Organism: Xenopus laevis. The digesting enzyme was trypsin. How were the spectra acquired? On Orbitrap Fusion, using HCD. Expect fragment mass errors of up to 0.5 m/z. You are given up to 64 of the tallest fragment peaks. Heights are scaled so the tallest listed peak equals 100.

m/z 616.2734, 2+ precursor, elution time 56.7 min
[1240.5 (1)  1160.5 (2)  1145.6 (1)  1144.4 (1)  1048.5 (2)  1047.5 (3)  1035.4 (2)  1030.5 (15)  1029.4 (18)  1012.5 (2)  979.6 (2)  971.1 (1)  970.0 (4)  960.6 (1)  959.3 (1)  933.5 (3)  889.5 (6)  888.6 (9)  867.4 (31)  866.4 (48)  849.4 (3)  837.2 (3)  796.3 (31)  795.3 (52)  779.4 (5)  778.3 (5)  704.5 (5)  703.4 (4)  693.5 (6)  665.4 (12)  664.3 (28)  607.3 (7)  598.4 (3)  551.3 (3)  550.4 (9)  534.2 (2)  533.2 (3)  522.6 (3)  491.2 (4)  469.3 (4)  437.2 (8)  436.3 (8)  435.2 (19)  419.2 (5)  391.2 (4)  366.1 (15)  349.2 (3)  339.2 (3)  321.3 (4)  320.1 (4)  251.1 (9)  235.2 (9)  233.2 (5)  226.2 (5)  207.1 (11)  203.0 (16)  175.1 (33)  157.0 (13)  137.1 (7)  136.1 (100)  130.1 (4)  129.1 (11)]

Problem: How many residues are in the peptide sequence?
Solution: The peptide has 10 residues.

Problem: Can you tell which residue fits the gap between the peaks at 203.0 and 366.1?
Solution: The gap is 163.1, which matches tyrosine (Y), residue mass 163.1.

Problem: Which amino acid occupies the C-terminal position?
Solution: The residue is arginine (R).

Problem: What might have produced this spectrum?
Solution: SDYAMNDFLR
Match probability: 0.99

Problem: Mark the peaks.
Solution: y1 = 175.1, y3 = 435.2, y4 = 550.4, y5 = 664.3, y6 = 795.3, y7 = 866.4, y8 = 1029.4, b2 = 203.0, b3 = 366.1, y1-H2O = 157.0, y4-NH3 = 533.2, y6-NH3 = 778.3, y7-NH3 = 849.4, b4-H2O = 419.2, precursor-H2O²⁺ = 607.3, immonium Y = 136.1, y3+i = 436.3, y4+i = 551.3, y5+i = 665.4, y6+i = 796.3, y7+i = 867.4, y8+i = 1030.5